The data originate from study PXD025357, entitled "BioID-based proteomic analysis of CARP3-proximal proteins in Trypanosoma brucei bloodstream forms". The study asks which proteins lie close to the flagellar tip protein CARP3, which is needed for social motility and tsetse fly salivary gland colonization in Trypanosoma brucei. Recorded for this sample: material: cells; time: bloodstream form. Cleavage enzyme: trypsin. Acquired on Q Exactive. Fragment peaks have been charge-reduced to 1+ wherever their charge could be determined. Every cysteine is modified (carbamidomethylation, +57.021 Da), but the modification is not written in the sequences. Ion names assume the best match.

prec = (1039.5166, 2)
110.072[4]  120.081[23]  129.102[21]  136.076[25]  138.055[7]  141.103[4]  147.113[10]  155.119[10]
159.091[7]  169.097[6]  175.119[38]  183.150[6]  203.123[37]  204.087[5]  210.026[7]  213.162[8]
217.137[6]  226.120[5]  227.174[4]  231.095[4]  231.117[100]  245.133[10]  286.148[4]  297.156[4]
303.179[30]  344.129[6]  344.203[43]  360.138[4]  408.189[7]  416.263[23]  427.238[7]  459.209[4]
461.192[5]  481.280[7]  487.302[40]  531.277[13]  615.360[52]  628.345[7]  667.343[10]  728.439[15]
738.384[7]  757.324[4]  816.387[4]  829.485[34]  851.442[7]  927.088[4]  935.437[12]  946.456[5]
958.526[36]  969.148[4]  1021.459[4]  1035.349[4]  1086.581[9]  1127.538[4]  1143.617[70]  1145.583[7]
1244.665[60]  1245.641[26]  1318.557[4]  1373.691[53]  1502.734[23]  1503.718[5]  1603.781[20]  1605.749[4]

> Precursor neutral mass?
The m/z less the proton mass (1.00728), all multiplied by 2, is 2077.019 Da.

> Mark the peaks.
y1+ +R (175.119); y2+ +Q (303.179); y3+ +L (416.263); y4+ +A (487.302); y5+ +Q (615.360); y6+ +L (728.439); y7+ +T (829.485); y8+ +E (958.526); y9+ +Q (1086.581); y10+ +G (1143.617); y11+ +T (1244.665); y12+ +E (1373.691); y13+ +E (1502.734); y14+ +T (1603.781); b2+ +VM (231.117); b3+ +I (344.203); b8+ (935.437); y2-NH3+ (286.148); a2+ (203.123); int(MI-CO) (217.137); int(MI) (245.133); int(TEET) (461.192)

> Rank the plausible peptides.
VMIMTEETGQETLQALQR
Estimated probability: 0.99

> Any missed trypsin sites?
No missed cleavages.

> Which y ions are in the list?
y1, y2, y3, y4, y5, y6, y7, y8, y9, y10, y11, y12, y13 and y14.

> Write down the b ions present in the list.
b2, b3 and b8.

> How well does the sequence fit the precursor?
Theoretical m/z = 1039.5165, thus error = +0.1 ppm.